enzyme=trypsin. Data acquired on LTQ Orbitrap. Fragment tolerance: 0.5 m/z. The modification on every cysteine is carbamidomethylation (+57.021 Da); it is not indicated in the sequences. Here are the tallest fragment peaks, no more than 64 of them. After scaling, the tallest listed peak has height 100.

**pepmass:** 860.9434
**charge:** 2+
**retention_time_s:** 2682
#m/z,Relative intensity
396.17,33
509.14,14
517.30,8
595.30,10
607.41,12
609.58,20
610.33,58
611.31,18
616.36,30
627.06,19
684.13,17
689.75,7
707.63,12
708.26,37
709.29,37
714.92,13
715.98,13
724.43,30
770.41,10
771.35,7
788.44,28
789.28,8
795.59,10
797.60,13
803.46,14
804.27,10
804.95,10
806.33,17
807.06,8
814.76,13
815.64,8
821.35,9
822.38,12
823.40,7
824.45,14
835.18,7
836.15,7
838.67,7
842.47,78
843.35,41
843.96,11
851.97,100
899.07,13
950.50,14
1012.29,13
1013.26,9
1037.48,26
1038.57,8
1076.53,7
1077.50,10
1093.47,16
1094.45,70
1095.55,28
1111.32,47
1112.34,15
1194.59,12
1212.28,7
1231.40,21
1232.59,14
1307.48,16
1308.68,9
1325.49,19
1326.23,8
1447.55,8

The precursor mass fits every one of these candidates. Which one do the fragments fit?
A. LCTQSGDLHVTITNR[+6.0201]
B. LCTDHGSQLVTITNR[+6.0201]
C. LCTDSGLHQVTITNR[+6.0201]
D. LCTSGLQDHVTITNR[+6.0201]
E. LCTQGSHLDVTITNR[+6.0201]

B

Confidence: firm
Labelled peaks:
y3	396.17
y4	509.14
y5	610.33
y5 isotope	611.31
y11++	616.36
b5	627.06
b6	684.13
y6	709.29
y13++	724.43
y7	822.38
y7 isotope	823.40
parent-H2O++	851.97
b8	899.07
y8	950.50
b9	1012.29
b9 isotope	1013.26
y9	1037.48
y9 isotope	1038.57
y10-H2O	1076.53
y10-NH3	1077.50
b10-H2O	1093.47
y10	1094.45
y10 isotope	1095.55
b10	1111.32
b10 isotope	1112.34
b11	1212.28
y11	1231.40
y11 isotope	1232.59
b12-H2O	1307.48
b12	1325.49
y13	1447.55